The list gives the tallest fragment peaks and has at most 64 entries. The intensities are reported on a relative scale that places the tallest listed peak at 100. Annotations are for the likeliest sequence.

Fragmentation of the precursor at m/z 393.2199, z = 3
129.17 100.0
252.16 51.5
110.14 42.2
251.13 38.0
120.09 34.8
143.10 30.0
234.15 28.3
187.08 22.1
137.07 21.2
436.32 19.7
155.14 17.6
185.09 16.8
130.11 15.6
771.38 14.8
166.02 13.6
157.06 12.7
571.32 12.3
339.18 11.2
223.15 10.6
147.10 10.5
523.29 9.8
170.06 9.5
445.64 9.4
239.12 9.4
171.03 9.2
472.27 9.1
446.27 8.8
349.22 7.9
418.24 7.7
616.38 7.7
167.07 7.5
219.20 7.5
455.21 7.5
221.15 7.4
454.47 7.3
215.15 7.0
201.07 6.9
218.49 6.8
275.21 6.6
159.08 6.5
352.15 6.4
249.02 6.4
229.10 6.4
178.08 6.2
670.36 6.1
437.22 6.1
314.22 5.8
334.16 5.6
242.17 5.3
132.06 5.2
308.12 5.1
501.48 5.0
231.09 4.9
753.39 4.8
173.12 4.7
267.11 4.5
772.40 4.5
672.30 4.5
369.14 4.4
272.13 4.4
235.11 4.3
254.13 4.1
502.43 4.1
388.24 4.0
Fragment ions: 129.17 -> a2; 252.16 -> y2; 110.14 -> Imm-H; 120.09 -> Imm-F; 234.15 -> y2-H2O; 137.07 -> y1-H2O; 436.32 -> y4; 155.14 -> y1; 771.38 -> y7; 157.06 -> b2; 339.18 -> y3; 523.29 -> y5; 170.06 -> y3++; 418.24 -> y4-H2O; 670.36 -> y6; 437.22 -> y4 13C; 242.17 -> a3; 753.39 -> y7-H2O; 772.40 -> y7 13C
First choice: GVLHTFSPSPK(+8.01) (near certain)
Mods: a heavy SILAC label on K11 | Share of listed intensity explained: 51% | Cleavages seen: 8 of 10 | Source protein: Transcriptional repressor p66-alpha (GATAD2A, Q86YP4) | Position in protein: 540-550

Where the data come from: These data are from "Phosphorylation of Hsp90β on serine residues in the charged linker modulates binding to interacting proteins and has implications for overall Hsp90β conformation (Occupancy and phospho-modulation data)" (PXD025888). The sample under study is from Homo sapiens. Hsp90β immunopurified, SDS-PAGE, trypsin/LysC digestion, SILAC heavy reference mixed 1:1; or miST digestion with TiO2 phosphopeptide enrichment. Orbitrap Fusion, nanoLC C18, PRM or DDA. Analysis was carried out on Orbitrap Fusion. Fragment tolerance: 0.5 m/z.